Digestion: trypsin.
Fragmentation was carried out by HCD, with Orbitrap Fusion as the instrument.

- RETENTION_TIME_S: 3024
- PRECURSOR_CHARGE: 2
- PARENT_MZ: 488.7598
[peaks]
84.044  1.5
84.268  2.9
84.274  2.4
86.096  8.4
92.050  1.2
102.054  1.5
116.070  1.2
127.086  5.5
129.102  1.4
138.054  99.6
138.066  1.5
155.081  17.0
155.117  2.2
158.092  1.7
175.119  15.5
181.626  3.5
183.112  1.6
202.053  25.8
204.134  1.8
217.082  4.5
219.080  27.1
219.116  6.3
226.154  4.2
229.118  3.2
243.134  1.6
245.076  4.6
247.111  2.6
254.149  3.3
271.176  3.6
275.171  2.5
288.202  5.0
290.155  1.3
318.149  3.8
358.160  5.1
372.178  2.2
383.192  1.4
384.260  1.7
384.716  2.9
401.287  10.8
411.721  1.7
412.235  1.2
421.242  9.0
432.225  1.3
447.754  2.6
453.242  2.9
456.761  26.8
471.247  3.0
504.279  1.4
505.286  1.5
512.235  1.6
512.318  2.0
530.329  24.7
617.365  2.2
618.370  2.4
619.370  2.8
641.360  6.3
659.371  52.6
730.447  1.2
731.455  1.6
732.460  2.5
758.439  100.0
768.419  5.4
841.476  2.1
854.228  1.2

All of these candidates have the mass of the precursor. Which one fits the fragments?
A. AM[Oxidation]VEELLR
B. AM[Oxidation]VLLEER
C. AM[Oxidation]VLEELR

Answer: A
b and y ions matched in the spectrum: 9 for A, 6 for B and 7 for C.

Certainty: 99%
Labelled peaks: y(1) 175.12, y(2) 288.20, y(3) 401.29, y(4) 530.33, y(5) 659.37, y(6) 758.44, y(7)++ 453.24, b(2) 219.08, b(3) 318.15, y(1)-NH3 158.09, y(2)-NH3 271.18, y(3)-NH3 384.26, y(4)-H2O 512.32, y(5)-H2O 641.36, y(7)-CH4SO 841.48, y(7)-CH4SO++ 421.24, b(2)-CH4SO 155.08, b(3)-CH4SO 254.15, b(4)-CH4SO 383.19, b(5)-CH4SO 512.24, a(3) 290.16, parent-CH4SO++ 456.76, internal-M[Oxidation]V-CO 219.12, internal-VE 229.12, internal-EL 243.13, internal-M[Oxidation]V 247.11, internal-VEE 358.16, internal-EEL 372.18, internal-VEEL 471.25, E-H2O immonium 84.04, L/I immonium 86.10, E immonium 102.05